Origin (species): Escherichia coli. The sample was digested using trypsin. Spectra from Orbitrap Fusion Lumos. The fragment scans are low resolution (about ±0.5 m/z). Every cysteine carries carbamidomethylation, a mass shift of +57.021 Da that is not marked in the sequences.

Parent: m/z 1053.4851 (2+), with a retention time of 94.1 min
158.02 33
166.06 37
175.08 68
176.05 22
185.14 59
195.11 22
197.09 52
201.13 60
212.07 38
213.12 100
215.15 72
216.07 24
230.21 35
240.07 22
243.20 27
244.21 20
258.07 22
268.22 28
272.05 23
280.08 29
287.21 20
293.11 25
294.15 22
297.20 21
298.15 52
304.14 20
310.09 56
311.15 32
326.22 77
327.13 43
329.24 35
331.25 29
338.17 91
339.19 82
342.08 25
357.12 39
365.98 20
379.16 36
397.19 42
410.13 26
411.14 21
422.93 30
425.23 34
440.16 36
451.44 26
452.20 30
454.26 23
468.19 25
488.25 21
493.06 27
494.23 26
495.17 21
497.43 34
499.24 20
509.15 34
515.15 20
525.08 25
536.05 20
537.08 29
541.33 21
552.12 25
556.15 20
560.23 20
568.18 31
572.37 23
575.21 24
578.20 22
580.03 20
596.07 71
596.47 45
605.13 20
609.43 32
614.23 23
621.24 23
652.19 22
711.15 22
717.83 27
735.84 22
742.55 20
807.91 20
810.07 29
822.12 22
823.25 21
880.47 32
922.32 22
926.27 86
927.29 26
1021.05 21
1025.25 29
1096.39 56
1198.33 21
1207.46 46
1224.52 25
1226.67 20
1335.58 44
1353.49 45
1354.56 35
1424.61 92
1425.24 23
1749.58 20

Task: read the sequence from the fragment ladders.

Precursor m/z 1053.4851 at 2+ works out to 2104.956 Da neutral mass.

Starting from water plus a proton (19.018), the y series reads from the C-terminus:
y1 175.08: +156.06 = R
y2 338.17: +163.09 = Y
y4 596.07: +257.90 = possibly E + E
y5 711.15: +115.08 = D
y7 926.27: +215.12 = possibly K/Q + S, or N + T (order not shown)
y8 1025.25: +98.98 = V
y9 1096.39: +71.14 = A
y10 1224.52: +128.13 = K/Q
y11 1353.49: +128.97 = E
y12 1424.61: +71.12 = A
y ion 1749.58: +324.97 = a gap (residues unknown)
From the final y ion to the whole peptide (MH+): 356.38 = a gap (residues unknown)

b series from the N-terminal end, starting value H+ (1.007):
b2 243.20: +242.19 = possibly E + L/I, or K/Q + N (order not shown)
b3 357.12: +113.92 = N
b4 454.26: +97.14 = P

Given the precursor mass, the b ion at 454.26 and the y ion at 1424.61 break bonds that are 228.10 apart: possibly D + L/I, or E + V, or M + P, or N + N (order not shown)

From these steps alone: [242.19]NP[228.10]AE(K/Q)AV[215.12]D[257.90]YR.

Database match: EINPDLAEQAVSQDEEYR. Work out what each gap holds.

242.19: EI, 242.127 by calculation
228.10: DL, 228.111 by calculation
215.12: SQ, 215.091 by calculation
257.90: EE, 258.085 by calculation
Total: 2104.955 Da calculated, 2104.956 Da from the precursor.

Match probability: 99%
Peaks accounted for: y1 at 175.08 | a2 at 215.15 | b2 at 243.20 | a3 at 329.24 | y2 at 338.17 | b3 at 357.12 | b4 at 454.26 | a5 at 541.33 | b5-NH3 at 552.12 | y4-H2O at 578.20 | y4 at 596.07 | y5 at 711.15 | y7 at 926.27 | y7 13C at 927.29 | y8 at 1025.25 | y9 at 1096.39 | y10 at 1224.52 | y11 at 1353.49 | y11 13C at 1354.56 | y12 at 1424.61 | y15 at 1749.58